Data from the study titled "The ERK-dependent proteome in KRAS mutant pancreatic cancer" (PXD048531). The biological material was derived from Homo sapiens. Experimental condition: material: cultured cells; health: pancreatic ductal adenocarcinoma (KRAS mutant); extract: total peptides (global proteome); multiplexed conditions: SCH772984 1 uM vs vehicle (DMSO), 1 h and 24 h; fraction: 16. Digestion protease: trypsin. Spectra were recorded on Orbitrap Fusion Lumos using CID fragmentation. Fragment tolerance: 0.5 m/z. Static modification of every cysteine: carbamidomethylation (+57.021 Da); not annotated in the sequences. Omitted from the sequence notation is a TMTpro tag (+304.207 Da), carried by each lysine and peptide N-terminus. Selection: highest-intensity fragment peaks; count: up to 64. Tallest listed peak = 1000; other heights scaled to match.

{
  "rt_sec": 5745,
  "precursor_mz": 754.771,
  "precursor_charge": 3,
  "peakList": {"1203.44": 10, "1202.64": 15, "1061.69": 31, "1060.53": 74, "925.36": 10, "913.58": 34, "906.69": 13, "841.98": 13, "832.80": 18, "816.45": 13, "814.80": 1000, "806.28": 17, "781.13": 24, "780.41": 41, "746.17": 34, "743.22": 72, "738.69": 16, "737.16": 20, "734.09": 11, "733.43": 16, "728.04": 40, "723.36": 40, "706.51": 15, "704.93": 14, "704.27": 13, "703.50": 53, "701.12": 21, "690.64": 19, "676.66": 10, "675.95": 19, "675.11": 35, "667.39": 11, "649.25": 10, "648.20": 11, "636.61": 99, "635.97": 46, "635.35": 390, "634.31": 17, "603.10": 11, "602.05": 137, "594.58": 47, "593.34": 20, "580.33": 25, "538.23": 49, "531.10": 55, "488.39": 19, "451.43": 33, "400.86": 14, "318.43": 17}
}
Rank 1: TTPVPLFPNENLPSK
Probability: 90%
Competing matches: none
Molecular formula: C92[13C]14H170N20[15N]4O29 | Calculated monoisotopic mass: 2261.2917 Da | Intensity explained: 73% | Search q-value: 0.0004 | Source protein: La-related protein 6 (LARP6, Q9BRS8)
Fragment annotation: y(1)+ at 451.43; y(2)+ at 538.23; y(3)+ at 635.35; y(8)++ at 602.05; y(11)++ at 780.41; b(4)+ at 703.50; b(6)+ at 913.58; b(7)+ at 1060.53; b(7)++ at 531.10; b(9)++ at 636.61; b(10)++ at 701.12; b(12)++ at 814.80; b(7)+ iso1 at 1061.69